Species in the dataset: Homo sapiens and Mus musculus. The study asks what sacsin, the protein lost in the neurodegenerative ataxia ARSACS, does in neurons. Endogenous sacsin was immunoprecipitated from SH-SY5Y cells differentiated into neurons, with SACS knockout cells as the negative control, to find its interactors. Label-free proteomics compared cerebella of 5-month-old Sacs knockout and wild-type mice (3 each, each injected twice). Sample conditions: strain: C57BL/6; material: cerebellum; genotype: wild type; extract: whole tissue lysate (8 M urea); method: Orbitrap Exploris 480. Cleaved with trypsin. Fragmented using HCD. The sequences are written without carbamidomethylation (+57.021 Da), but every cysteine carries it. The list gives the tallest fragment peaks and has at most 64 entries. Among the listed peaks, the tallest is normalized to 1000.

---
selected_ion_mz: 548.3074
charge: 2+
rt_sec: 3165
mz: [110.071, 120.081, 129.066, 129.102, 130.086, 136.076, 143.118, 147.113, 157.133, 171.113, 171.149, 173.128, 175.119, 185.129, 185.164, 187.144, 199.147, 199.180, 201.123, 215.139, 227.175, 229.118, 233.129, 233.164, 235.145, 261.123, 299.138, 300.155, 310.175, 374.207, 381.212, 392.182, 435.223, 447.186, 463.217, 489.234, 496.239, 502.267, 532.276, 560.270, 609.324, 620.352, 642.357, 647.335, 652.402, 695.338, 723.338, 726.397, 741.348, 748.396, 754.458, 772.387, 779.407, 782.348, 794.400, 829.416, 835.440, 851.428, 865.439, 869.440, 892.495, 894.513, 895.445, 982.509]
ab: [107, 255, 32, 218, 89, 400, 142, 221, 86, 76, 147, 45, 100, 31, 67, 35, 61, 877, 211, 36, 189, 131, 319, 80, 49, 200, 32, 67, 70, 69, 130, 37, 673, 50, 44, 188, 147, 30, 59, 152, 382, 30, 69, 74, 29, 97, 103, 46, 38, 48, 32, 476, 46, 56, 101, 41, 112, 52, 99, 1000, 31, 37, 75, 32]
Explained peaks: 129.102 = y1-H2O+; 130.086 = y1-NH3+; 136.076 = imm(Y); 147.113 = y1+; 199.180 = a2+; 201.123 = internal LD-CO; 227.175 = b2+; 229.118 = internal LD; 233.129 = internal PY-CO; 261.123 = internal PY; 300.155 = internal LDA; 310.175 = y2+; 374.207 = internal IPY; 381.212 = y3+; 392.182 = internal YLD; 435.223 = y7++; 463.217 = internal YLDA; 489.234 = internal PYLD; 496.239 = y4+; 560.270 = internal PYLDA; 609.324 = y5+; 723.338 = internal PYLDAY; 772.387 = y6+; 851.428 = y7-H2O+; 869.440 = y7+
Proposed sequence: IIPYLDAYK [almost certain, 99%]
Modifications: none; Elemental formula: C54H82N10O14; Precursor error: -0.9 ppm; Cleavages seen: 7 of 8; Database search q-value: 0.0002; Observed mass: 1094.600 Da; Residues whose order the peaks leave open: none